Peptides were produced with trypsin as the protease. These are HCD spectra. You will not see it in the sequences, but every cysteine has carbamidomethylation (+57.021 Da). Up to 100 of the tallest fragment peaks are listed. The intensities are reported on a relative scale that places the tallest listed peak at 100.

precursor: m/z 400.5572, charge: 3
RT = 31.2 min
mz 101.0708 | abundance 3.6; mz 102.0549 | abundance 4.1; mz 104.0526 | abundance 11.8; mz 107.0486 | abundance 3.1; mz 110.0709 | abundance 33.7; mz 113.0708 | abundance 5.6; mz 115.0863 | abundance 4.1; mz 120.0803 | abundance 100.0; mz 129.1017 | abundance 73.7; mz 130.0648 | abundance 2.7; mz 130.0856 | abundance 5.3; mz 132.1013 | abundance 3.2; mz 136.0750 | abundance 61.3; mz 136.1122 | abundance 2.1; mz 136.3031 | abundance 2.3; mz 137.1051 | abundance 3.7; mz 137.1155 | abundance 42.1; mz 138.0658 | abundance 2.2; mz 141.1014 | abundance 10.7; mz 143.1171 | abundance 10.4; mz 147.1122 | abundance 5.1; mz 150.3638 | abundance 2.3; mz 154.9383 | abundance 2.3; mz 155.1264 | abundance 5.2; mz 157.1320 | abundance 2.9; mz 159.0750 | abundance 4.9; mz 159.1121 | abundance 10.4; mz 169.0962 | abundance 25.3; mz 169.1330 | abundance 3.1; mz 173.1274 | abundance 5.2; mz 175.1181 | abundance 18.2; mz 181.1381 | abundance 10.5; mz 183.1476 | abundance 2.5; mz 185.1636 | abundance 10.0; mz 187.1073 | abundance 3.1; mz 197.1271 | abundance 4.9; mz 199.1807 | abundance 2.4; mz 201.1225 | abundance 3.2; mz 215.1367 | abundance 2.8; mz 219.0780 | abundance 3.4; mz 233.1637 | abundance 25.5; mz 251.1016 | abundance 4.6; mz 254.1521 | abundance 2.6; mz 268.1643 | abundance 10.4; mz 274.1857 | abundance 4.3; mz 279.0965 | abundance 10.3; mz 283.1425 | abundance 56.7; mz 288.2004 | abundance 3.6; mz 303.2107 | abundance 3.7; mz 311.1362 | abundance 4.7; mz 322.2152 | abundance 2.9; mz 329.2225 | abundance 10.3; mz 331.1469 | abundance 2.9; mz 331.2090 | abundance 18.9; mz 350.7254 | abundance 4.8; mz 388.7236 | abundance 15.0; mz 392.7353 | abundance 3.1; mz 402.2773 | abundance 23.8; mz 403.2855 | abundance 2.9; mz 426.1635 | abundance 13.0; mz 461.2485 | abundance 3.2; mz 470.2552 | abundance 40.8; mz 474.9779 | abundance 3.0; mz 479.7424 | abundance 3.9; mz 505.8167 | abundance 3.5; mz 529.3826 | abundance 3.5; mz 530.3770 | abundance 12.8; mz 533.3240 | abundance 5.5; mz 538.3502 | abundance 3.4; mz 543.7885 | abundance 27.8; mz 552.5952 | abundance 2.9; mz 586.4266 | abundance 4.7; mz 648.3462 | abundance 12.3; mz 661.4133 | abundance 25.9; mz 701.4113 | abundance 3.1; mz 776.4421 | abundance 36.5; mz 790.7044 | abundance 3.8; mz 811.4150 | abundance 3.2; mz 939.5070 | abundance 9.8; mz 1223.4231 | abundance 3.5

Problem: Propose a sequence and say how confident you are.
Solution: IFYDMKVRK
Confidence: almost certain

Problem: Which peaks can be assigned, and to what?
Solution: 147.1122 (y1), 303.2107 (y2), 402.2773 (y3), 530.3770 (y4), 661.4133 (y5), 331.2090 (y5^2), 776.4421 (y6), 388.7236 (y6^2), 939.5070 (y7), 470.2552 (y7^2), 543.7885 (y8^2), 129.1017 (y1-H2O), 130.0856 (y1-NH3), 461.2485 (y7-H2O^2), 233.1637 (a2), 251.1016 (int. YD-CO), 279.0965 (int. YD), 283.1425 (int. FY-CO), 311.1362 (int. FY), 426.1635 (int. FYD), 104.0526 (imm(M)), 120.0803 (imm(F)), 136.0750 (imm(Y))

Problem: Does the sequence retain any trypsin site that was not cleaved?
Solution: The peptide has 2, after K6 and R8.

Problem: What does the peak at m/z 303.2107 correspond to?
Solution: Ion: y2. m/z: 303.2107. Corresponds to the last 2 residues (RK), charge 1+.

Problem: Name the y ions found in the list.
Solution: y1, y2, y3, y4, y5, y6, y7 and y8.